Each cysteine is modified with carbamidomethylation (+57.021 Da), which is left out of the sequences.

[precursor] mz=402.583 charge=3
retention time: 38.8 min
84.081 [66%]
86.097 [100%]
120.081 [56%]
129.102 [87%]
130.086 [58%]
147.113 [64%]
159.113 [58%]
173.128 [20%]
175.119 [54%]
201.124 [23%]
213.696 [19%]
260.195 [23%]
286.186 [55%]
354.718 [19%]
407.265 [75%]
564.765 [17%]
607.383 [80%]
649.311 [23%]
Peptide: RKQSVTVFLK, 0.90
Chemical formula: C55H96N16O14 | Matched intensity: 73% | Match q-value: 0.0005 | Measured neutral mass: 1204.727 Da | Order taken from the database: R1-V5, T6-V7
Explained peaks: immonium K-NH3 at 84.081; immonium L/I at 86.097; immonium F at 120.081; y1-H2O at 129.102; y1-NH3 at 130.086; y1 at 147.113; internal VT-CO at 173.128; internal VT at 201.124; y2 at 260.195; y3 at 407.265; y5 at 607.383

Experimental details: Origin (species): Microbacterium sp. The sample: strain: Viu2A. The sample was digested using trypsin. Recorded on Q Exactive HF.